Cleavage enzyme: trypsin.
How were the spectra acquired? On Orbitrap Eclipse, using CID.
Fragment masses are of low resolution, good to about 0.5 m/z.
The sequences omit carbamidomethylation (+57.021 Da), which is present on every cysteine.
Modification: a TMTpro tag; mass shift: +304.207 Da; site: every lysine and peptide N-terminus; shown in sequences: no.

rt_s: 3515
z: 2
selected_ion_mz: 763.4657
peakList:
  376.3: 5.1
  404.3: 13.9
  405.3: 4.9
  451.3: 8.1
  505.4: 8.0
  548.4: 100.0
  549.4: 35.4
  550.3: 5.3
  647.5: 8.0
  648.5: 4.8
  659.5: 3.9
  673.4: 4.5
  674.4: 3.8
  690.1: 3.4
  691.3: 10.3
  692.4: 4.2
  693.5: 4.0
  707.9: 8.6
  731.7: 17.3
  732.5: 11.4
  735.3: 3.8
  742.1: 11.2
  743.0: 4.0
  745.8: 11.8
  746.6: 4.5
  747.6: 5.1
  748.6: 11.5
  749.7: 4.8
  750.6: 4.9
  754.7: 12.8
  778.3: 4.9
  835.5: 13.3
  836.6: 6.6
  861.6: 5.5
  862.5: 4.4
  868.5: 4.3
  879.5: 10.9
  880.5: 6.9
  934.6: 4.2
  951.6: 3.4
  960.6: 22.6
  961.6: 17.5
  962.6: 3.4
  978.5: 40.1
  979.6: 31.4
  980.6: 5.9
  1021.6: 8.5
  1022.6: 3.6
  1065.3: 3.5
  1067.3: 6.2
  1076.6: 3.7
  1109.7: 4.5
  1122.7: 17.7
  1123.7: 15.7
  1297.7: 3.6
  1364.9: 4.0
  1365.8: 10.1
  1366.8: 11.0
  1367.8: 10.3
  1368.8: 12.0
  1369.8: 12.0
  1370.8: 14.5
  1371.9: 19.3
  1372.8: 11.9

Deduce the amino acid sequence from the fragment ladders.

Charge 2+ and m/z 763.4657 put the neutral mass of the precursor at 1524.917 Da.

y ladder, starting at 19.018 for water plus a proton, read from the C-terminus:
y1 451.3: +432.3 = K(+304.21)
y2 548.4: +97.1 = P
y3 647.5: +99.1 = V
y4 748.6: +101.1 = T
y5 835.5: +86.9 = S
y6 1021.6: +186.1 = W
y7 1122.7: +101.1 = T
Beyond the last y ion, up to the whole peptide (MH+): 403.2 = V with the terminal +304.21

b ladder as read from the N-terminus, with a proton (1.007) as the base:
b1 404.3: +403.3 = V with the terminal +304.21
b2 505.4: +101.1 = T
b3 691.3: +185.9 = W
b4 778.3: +87.0 = S
b5 879.5: +101.2 = T
b6 978.5: +99.0 = V
From: last b ion; to: whole peptide (MH+ - H2O); difference: 529.4 = tentatively K(+304.21) + P, order unknown

Result: VTWSTVPK, 1524.916 Da (calculated).

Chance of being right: 99%
Annotated peaks:
* 376.3 = a1
* 404.3 = b1
* 405.3 = b1 iso1
* 451.3 = y1
* 505.4 = b2
* 548.4 = y2
* 549.4 = y2 iso1
* 647.5 = y3
* 673.4 = b3-H2O
* 691.3 = b3
* 692.4 = b3 iso1
* 748.6 = y4
* 749.7 = y4 iso1
* 754.7 = parent-H2O 2+
* 778.3 = b4
* 835.5 = y5
* 836.6 = y5 iso1
* 861.6 = b5-H2O
* 879.5 = b5
* 880.5 = b5 iso1
* 960.6 = b6-H2O
* 961.6 = b6-H2O iso1
* 978.5 = b6
* 979.6 = b6 iso1
* 1021.6 = y6
* 1022.6 = y6 iso1
* 1122.7 = y7
* 1123.7 = y7 iso1